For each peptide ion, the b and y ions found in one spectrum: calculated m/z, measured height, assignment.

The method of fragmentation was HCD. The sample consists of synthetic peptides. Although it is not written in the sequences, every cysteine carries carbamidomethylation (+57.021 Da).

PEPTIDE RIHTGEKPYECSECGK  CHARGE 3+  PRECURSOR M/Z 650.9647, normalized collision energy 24
204.134   11% (y(2))
270.192   5% (b(2))
364.165   13% (y(3))
411.733   61% (b(7)++)
460.259   16% (b(8)++)
541.791   17% (b(9)++)
565.218   100% (y(9)++)
580.240   9% (y(5))
606.312   17% (b(10)++)
629.266   10% (y(10)++)
686.327   12% (b(11)++)
694.363   28% (b(6))
740.270   17% (y(6))
794.365   21% (b(13)++)
822.458   45% (b(7))
869.313   15% (y(7))
874.380   9% (b(14)++)
902.891   6% (b(15)++)
1032.376   15% (y(8))
1129.429   50% (y(9))

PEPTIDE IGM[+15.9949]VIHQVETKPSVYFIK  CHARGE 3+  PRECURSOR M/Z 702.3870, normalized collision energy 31
147.113   60% (y(1))
171.113   20% (b(2))
204.136   5% (y(3)++)
260.197   27% (y(2))
318.148   35% (b(3))
398.213   6% (b(7)++)
407.265   14% (y(3))
417.217   16% (b(4))
427.245   24% (y(7)++)
491.292   8% (y(8)++)
512.268   3% (b(9)++)
530.301   12% (b(5))
570.329   16% (y(4))
655.871   3% (y(11)++)
667.360   13% (b(6))
669.397   6% (y(5))
675.366   6% (b(12)++)
719.901   6% (y(12)++)
756.429   14% (y(6))
768.416   3% (b(14)++)
788.430   26% (y(13)++)
795.418   11% (b(7))
844.972   15% (y(14)++)
849.948   2% (b(15)++)
853.482   100% (y(7))
894.487   17% (b(8))
894.506   17% (y(15)++)
923.482   3% (b(16)++)
981.577   6% (y(8))
996.535   15% (y(17)++)
1023.529   16% (b(9))
1082.625   9% (y(9))
1124.577   9% (b(10))
1211.667   6% (y(10))
1310.735   8% (y(11))
1438.794   4% (y(12))

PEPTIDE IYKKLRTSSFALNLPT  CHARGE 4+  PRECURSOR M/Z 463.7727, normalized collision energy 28
120.066   7% (y(1))
217.118   100% (y(2))
277.155   6% (b(2))
330.202   4% (y(3))
359.885   2% (b(9)+++)
405.250   1% (b(3))
408.908   4% (b(10)+++)
432.587   7% (b(11)+++)
444.245   1% (y(4))
470.282   2% (b(12)+++)
483.280   1% (y(13)+++)
495.808   1% (b(8)++)
508.296   5% (b(13)+++)
533.345   1% (b(4))
539.324   28% (b(9)++)
545.991   2% (b(14)+++)
557.329   2% (y(5))
578.342   1% (b(15)+++)
612.859   47% (b(10)++)
646.429   1% (b(5))
648.377   83% (b(11)++)
704.919   41% (b(12)++)
761.941   73% (b(13)++)
818.483   3% (b(14)++)
1077.641   1% (b(9))
1224.710   1% (b(10))
1295.747   1% (b(11))
1408.831   1% (b(12))

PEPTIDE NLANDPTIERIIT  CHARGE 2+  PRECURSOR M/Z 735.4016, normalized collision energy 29
120.066   3% (y(1))
228.134   80% (b(2))
233.150   5% (y(2))
299.171   37% (b(3))
346.234   1% (y(3))
413.214   5% (b(4))
471.785   10% (y(8)++)
502.335   9% (y(4))
528.241   12% (b(5))
562.788   8% (b(10)++)
619.330   7% (b(11)++)
621.838   1% (y(11)++)
631.377   14% (y(5))
675.872   1% (b(12)++)
678.380   1% (y(12)++)
744.461   5% (y(6))
839.426   2% (b(8))
845.509   6% (y(7))
942.562   100% (y(8))
968.468   1% (b(9))
1057.589   17% (y(9))
1124.569   4% (b(10))
1171.632   35% (y(10))
1237.654   5% (b(11))
1242.669   38% (y(11))

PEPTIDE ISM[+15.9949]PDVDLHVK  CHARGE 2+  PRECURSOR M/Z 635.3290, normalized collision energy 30
147.113   8% (y(1))
201.123   7% (b(2))
246.181   4% (y(2))
348.159   4% (b(3))
383.240   7% (y(3))
461.753   14% (y(8)++)
496.324   7% (y(4))
535.271   20% (y(9)++)
578.787   7% (y(10)++)
611.351   6% (y(5))
710.420   6% (y(6))
825.446   4% (y(7))
922.499   100% (y(8))
1024.477   1% (b(9))
1069.535   4% (y(9))
1156.567   4% (y(10))

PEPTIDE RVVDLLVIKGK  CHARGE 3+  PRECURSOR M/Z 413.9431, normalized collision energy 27
147.113   2% (y(1))
204.134   10% (y(2))
223.160   2% (y(4)++)
256.177   2% (b(2))
272.694   13% (y(5)++)
292.182   1% (b(5)++)
329.237   9% (y(6)++)
332.229   22% (y(3))
348.724   1% (b(6)++)
355.245   3% (b(3))
385.779   2% (y(7)++)
445.313   47% (y(4))
470.272   60% (b(4))
544.382   67% (y(5))
583.356   100% (b(5))
657.466   14% (y(6))
696.440   44% (b(6))
795.509   6% (b(7))
908.593   2% (b(8))

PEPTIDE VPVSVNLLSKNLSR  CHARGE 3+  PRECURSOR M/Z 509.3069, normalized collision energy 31
175.119   3% (y(1))
197.128   21% (b(2))
262.151   3% (y(2))
296.197   1% (b(3))
309.190   2% (y(5)++)
352.706   3% (y(6)++)
375.235   2% (y(3))
383.229   2% (b(4))
409.248   3% (y(7)++)
465.790   3% (y(8)++)
482.297   1% (b(5))
489.278   13% (y(4))
522.812   9% (y(9)++)
572.346   10% (y(10)++)
596.340   3% (b(6))
615.862   100% (y(11)++)
617.373   8% (y(5))
665.396   60% (y(12)++)
704.405   30% (y(6))
709.424   2% (b(7))
713.922   35% (y(13)++)
817.489   15% (y(7))
930.573   5% (y(8))
1044.616   8% (y(9))
1143.684   1% (y(10))
1230.716   2% (y(11))

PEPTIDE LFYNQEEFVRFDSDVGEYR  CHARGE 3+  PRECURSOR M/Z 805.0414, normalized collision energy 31
175.119   5% (y(1))
261.160   39% (b(2))
338.182   19% (y(2))
424.223   3% (b(3))
524.246   6% (y(4))
538.266   1% (b(4))
622.289   11% (y(10)++)
623.315   30% (y(5))
666.325   1% (b(5))
671.823   7% (y(11)++)
738.342   2% (y(6))
745.357   16% (y(12)++)
809.878   26% (y(13)++)
825.374   16% (y(7))
874.400   34% (y(14)++)
938.429   30% (y(15)++)
940.401   4% (y(8))
995.451   59% (y(16)++)
1076.982   100% (y(17)++)
1087.469   4% (y(9))
1150.516   17% (y(18)++)

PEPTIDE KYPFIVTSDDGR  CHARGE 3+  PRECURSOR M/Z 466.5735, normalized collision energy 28
175.119   9% (y(1))
195.113   1% (b(3)++)
232.140   21% (y(2))
275.117   3% (y(5)++)
292.166   4% (b(2))
325.641   10% (y(6)++)
347.167   18% (y(3))
375.175   3% (y(7)++)
389.218   1% (b(3))
425.247   3% (b(7)++)
462.194   23% (y(4))
536.287   37% (b(4))
549.226   58% (y(5))
649.371   72% (b(5))
650.274   100% (y(6))
748.439   15% (b(6))

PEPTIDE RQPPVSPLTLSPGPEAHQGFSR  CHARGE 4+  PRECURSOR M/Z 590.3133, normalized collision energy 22
285.167   2% (b(2))
333.190   4% (b(6)++)
381.716   4% (b(7)++)
382.220   2% (b(3))
394.860   6% (y(11)+++)
423.871   6% (y(12)+++)
438.259   5% (b(8)++)
488.782   12% (b(9)++)
514.749   4% (y(9)++)
543.260   6% (y(10)++)
545.324   6% (b(10)++)
565.293   29% (y(16)+++)
578.341   9% (b(5))
588.840   21% (b(11)++)
591.786   100% (y(11)++)
594.299   7% (y(5))
594.304   7% (y(17)+++)
635.302   43% (y(12)++)
665.373   21% (b(6))
691.844   15% (y(13)++)
742.368   24% (y(14)++)
798.910   4% (y(15)++)
847.436   6% (y(16)++)
875.510   5% (b(8))
976.557   4% (b(9))
1089.641   1% (b(10))